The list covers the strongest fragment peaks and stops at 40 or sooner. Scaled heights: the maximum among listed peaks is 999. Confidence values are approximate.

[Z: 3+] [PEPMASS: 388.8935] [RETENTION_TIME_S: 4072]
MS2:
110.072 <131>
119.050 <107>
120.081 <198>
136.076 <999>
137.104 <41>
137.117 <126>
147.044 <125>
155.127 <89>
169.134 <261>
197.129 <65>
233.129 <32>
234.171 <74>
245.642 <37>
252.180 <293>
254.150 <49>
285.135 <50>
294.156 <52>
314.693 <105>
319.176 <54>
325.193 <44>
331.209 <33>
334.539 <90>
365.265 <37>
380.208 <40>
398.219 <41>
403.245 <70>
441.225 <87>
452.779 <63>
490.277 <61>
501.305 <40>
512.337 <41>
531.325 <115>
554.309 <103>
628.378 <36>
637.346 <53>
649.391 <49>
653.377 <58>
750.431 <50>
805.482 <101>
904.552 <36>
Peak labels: Y immonium (136.076) | y2+ (252.180) | internal PV-CO (169.134) | F immonium (120.081) | H immonium (110.072) | y1-H2O+ (137.117) | y7+ (805.482) | y9+++ (334.539) | y1+ (155.127) | internal GVHF (441.225) | y2-H2O+ (234.171) | y7++ (403.245) | internal PV (197.129) | y8++ (452.779) | internal PVGVH (490.277) | internal PVGVHF (637.346) | internal GVH (294.156) | internal HF (285.135) | internal PVG (254.150) | y5+ (649.391) | y4+ (512.337) | internal HFL (398.219) | y9++ (501.305) | y3+ (365.265) | y8+ (904.552) | a2+ (233.129)
Sequence: YPVGVHFLPK[+8.0142] (prob. 0.99)
Mods: a heavy SILAC label on K10; Formula: C52[13C]6H85N11[15N]2O12; Calculated mass: 1163.6583 Da; Cleavages seen: 8 of 9; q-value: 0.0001; Protein match: Adenosylhomocysteinase (AHCY, P23526); Taxon: Homo sapiens; Measured neutral mass: 1163.659 Da

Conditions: The sample analysed here came from Homo sapiens. Digested with trypsin. MS/MS on Q Exactive, fragmentation by HCD.